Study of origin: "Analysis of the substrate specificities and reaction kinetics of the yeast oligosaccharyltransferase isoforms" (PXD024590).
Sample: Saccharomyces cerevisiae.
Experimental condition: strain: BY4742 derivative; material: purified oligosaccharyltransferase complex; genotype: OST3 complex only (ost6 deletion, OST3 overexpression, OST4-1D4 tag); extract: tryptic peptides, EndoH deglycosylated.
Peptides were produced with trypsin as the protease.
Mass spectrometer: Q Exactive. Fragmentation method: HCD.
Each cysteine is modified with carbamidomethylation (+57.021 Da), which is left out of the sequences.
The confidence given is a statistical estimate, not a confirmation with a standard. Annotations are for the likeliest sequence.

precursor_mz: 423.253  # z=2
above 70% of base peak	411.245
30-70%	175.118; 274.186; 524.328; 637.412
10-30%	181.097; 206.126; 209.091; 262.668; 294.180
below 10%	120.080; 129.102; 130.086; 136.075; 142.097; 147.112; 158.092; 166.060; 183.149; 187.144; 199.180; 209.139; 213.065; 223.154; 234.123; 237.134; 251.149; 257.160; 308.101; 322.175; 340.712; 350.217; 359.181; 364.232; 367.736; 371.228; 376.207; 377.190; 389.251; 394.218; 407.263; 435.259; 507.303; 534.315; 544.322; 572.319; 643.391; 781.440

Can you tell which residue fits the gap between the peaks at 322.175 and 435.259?
Observed difference: 113.084. Matching residue: leucine or isoleucine (L/I). Residue mass: 113.084.

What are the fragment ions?
175.118 is y1 +R | 274.186 is y2 +V | 411.245 is y3 +H | 524.328 is y4 +L | 262.668 is y4 2+ | 637.412 is y5 +L | 367.736 is y6 2+ +P | 209.091 is b2 +(pyro)-QP | 322.175 is b3 +L | 435.259 is b4 +L | 572.319 is b5 +H | 158.092 is y1-NH3 | 257.160 is y2-NH3 | 394.218 is y3-NH3 | 507.303 is y4-NH3 | 181.097 is a2 | 294.180 is a3 | 407.263 is a4 | 544.322 is a5 | 209.139 is internal-HV-CO | 223.154 is internal-LH-CO | 237.134 is internal-HV | 251.149 is internal-LH | 350.217 is internal-LHV | 364.232 is internal-LLH

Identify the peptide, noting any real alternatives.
{"(pyro)-QPLLHVR": 0.99}

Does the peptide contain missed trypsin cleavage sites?
Zero.

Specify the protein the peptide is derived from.
Nucleoporin NIC96 (NIC96, P34077), residues 608 to 614.